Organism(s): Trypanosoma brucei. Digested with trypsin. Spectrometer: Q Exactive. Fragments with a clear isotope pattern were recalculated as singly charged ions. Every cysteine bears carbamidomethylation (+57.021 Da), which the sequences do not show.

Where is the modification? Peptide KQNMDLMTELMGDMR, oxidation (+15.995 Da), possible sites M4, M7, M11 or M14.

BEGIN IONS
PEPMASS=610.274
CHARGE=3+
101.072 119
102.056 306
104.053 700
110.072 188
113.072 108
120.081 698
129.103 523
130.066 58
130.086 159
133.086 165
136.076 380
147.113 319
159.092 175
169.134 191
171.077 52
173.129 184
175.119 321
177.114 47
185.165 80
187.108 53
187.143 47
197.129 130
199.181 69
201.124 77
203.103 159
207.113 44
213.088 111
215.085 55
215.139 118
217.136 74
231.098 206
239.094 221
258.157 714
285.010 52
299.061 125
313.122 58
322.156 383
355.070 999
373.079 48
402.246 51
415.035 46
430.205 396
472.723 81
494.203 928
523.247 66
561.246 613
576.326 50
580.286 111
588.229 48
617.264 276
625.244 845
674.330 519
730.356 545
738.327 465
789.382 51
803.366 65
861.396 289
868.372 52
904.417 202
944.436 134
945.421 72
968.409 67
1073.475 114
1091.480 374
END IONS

M14 fits y2 at 322.156 and y4 at 494.203; the alternative, M11, fails to. Agreement with y4 at 494.203, y5 at 625.244 and y6 at 738.327 is found for M14 but not for M7. On the basis of y4 at 494.203, y5 at 625.244 and b6 at 730.356, the site that fits is M14, not M4. So it is M14: KQNMDLMTELMGDM(+15.99)R.

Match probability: 0.99
Assigned peaks:
mz,ion
494.203,y4
625.244,y5
258.157,y2-CH4SO
104.053,immonium M
561.246,y5-CH4SO
730.356,b6
674.330,y6-CH4SO
738.327,y6
430.205,y4-CH4SO
322.156,y2
1091.480,b9
175.119,y1
102.056,immonium E
861.396,b7
239.094,y4-NH3²⁺
904.417,y8-CH4SO
944.436,b8-H2O
101.072,immonium Q
1073.475,b9-H2O
472.723,b8-H2O²⁺
945.421,b8-NH3
968.409,y8
313.122,y5²⁺